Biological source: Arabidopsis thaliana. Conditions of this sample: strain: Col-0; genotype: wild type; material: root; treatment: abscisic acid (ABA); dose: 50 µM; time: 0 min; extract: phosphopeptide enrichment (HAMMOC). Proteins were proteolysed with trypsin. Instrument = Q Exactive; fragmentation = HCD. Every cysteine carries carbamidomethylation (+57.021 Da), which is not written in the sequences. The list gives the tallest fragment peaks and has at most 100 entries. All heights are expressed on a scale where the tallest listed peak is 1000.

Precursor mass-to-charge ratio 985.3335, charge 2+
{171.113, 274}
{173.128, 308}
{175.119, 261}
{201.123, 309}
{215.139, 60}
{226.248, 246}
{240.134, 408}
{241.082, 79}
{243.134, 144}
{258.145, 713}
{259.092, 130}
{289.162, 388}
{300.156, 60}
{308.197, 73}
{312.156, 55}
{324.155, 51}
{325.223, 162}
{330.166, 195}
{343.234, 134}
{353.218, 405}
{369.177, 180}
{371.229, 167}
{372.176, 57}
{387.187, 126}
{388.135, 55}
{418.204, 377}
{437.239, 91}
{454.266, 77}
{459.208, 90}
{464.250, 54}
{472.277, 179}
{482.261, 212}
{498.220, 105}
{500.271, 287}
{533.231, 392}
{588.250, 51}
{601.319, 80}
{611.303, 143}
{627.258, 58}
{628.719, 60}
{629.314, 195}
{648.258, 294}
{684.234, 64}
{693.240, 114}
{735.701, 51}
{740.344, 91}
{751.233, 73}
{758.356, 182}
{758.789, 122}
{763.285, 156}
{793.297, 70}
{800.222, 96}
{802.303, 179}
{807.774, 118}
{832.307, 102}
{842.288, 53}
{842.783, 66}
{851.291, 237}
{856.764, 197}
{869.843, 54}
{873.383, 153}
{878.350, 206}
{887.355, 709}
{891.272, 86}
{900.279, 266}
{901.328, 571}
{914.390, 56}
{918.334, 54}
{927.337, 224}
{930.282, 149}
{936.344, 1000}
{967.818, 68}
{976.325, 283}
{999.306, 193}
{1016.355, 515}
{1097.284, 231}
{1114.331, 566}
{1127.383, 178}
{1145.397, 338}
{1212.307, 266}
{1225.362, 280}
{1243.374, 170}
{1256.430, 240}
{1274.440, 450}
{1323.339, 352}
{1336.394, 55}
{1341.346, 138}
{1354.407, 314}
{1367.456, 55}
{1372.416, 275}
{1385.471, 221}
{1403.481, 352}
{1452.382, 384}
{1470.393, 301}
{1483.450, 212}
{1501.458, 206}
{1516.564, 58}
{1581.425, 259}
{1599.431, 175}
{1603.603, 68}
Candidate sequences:
  GLSLEEEDS[Phospho]S[Phospho]DDDENR | 99%
PTMs: phosphorylation on S9 and phosphorylation on S10 | Molecular formula: C69H110N20O43P2 | Error: +0.7 ppm | Matched intensity: 64%
Interpreted peaks:
171.11,b2
173.13,internal-LS-CO
175.12,y1
201.12,internal-LS
215.14,internal-LE-CO
240.13,b3-H2O
241.08,internal-EE-H2O
243.13,internal-LE
258.15,b3
259.09,internal-EE
289.16,y2
312.16,internal-SLE-H2O
330.17,internal-SLE
343.23,a4
353.22,b4-H2O
371.23,b4
372.18,internal-LEE
388.14,internal-EEE
418.20,y3
459.21,internal-SLEE
472.28,a5
482.26,b5-H2O
500.27,b5
533.23,y4
601.32,a6
611.30,b6-H2O
629.31,b6
648.26,y5
735.70,y11 2+
740.34,b7-H2O
751.23,y12-H3PO4 2+
758.36,b7
763.29,y6
800.22,y12 2+
807.77,y13-H3PO4 2+
832.31,y7-H3PO4
851.29,y14-H3PO4 2+
856.76,y13 2+
873.38,b8
891.27,y14-H2O 2+
900.28,y14 2+
930.28,y7
936.34,parent-H3PO4 2+
976.33,parent-H2O 2+
999.31,y8-H3PO4
1097.28,y8
1114.33,y9-H3PO4
1212.31,y9
1243.37,y10-H3PO4
1323.34,y10-H2O
1341.35,y10
1372.42,y11-H3PO4
1452.38,y11-H2O
1470.39,y11
1501.46,y12-H3PO4
1581.43,y12-H2O
1599.43,y12